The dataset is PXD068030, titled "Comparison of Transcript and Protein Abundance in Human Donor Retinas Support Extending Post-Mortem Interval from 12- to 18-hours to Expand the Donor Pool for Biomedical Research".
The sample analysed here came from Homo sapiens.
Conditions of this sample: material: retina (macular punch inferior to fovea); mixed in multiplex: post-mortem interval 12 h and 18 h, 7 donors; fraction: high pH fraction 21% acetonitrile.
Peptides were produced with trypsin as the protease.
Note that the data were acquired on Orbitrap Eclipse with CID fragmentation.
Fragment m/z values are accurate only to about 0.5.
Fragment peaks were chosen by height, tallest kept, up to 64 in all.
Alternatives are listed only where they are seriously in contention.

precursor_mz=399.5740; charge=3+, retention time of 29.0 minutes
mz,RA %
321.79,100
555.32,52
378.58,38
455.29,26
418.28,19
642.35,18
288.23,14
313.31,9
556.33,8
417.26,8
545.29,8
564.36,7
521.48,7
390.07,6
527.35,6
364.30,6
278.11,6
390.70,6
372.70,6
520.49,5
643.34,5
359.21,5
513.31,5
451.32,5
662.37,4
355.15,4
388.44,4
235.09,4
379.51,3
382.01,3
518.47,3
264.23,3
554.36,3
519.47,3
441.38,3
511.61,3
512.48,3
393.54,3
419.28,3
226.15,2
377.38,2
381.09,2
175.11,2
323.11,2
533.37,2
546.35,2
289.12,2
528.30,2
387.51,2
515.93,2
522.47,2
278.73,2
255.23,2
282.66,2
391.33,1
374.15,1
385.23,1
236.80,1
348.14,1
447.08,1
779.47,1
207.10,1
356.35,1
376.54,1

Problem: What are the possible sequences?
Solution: [+304.2071]-IHPQELR (99%)

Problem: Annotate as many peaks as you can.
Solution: 175.11 = y1 | 288.23 = y2 | 321.79 = y5^2 | 417.26 = y3 | 418.28 = b1 | 419.28 = b1 isotope | 455.29 = b5^2 | 545.29 = y4 | 546.35 = y4 isotope | 555.32 = b2 | 556.33 = b2 isotope | 642.35 = y5 | 643.34 = y5 isotope

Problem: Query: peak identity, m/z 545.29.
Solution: Assignment for m/z 545.29: y4, i.e. the last 4 residues (QELR), charge 1+.

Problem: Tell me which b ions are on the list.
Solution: b1, b2 and b5.